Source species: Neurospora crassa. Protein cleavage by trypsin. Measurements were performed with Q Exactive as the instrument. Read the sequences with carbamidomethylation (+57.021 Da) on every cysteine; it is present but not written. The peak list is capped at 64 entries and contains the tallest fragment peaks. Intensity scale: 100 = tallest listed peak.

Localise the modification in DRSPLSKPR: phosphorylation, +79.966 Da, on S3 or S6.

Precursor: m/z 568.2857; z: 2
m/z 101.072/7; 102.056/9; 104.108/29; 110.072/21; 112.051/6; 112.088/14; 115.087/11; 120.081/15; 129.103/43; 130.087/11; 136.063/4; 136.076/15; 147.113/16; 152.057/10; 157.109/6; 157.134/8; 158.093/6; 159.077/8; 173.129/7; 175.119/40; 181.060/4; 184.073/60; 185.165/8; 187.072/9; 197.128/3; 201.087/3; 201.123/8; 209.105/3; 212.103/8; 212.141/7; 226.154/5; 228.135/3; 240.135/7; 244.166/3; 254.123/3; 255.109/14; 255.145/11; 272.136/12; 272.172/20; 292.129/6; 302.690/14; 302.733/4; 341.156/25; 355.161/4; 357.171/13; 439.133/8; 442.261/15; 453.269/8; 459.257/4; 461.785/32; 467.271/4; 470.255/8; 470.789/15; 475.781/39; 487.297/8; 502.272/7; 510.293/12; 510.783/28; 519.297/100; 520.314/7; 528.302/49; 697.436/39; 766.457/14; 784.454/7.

The assignment to S3 agrees with b3 at 439.133, y4 at 487.297 and y6 at 697.436, while the assignment to S6 does not. Site = S3; peptide = DRS(ph)PLSKPR.

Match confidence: very strong
Fragment annotation: 112.088 = imm(R-NH3) | 157.109 = y1-H2O | 158.093 = y1-NH3 | 175.119 = y1 | 254.123 = b2-H2O | 255.109 = b2-NH3 | 255.145 = y2-NH3 | 272.136 = b2 | 272.172 = y2 | 341.156 = b3-H3PO4 | 439.133 = b3 | 461.785 = y8-H3PO4^2 | 487.297 = y4 | 519.297 = prec-H3PO4^2 | 697.436 = y6 | 766.457 = y7-H3PO4